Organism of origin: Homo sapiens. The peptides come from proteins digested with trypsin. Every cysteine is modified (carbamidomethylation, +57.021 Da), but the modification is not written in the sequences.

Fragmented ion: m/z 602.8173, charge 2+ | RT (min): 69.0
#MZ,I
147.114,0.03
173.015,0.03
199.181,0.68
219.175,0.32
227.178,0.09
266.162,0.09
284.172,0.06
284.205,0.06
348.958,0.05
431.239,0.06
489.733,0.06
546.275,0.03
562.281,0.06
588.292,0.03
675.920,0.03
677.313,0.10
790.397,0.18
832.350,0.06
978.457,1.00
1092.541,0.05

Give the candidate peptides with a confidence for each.
IIGMIDMFHK (0.99)

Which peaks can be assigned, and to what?
147.114 y1, 199.181 a2, 227.178 b2, 266.162 y2-H2O, 284.172 y2, 431.239 y3, 489.733 y8++, 546.275 y9++, 562.281 y4, 677.313 y5, 790.397 y6, 978.457 y8

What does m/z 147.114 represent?
m/z 147.114 is assigned as y1, that is, the last residue (K), charge 1+.

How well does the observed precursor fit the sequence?
The mass error is +4.7 ppm, as the calculated m/z is 602.8145.

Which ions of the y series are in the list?
y1, y2, y3, y4, y5, y6, y8 and y9.

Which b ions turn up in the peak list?
b2.